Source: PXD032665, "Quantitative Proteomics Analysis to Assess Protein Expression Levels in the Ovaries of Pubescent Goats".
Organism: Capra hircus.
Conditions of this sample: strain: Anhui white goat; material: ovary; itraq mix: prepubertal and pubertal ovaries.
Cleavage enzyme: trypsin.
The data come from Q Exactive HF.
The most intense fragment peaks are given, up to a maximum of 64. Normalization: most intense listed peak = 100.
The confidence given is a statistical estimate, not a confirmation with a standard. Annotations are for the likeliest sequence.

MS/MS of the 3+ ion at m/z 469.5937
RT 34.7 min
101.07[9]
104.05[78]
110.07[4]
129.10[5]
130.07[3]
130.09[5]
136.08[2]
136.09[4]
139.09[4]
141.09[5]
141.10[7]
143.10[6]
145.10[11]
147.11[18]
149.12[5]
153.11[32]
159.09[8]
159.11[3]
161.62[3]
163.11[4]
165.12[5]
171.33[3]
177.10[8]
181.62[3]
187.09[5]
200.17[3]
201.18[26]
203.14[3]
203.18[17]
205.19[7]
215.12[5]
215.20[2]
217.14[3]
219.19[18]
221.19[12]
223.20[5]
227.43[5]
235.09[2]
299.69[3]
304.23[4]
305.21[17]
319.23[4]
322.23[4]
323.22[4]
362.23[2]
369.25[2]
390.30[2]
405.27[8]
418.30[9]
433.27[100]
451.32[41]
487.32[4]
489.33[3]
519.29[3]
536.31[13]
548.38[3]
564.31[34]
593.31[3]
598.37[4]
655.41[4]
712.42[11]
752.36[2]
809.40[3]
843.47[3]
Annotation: imm Q (101.07), imm M (104.05), y2++ (299.69), intact tag (305.21), a1 (405.27), b1 (433.27), y1 (451.32), a2 (536.31), b2 (564.31), y3 (655.41), y4 (712.42), b4 (752.36), b5 (809.40), y5 (843.47)
Interpretation: [+304.2054]-QMMGGFK[+304.2054], 99%
Modified residues: an iTRAQ 8-plex tag on the N-terminus and an iTRAQ 8-plex tag on K7
Molecular formula: C48[13C]14H103N15[15N]2O15S2
Share of listed intensity explained: 51%
Order not shown by the fragments: none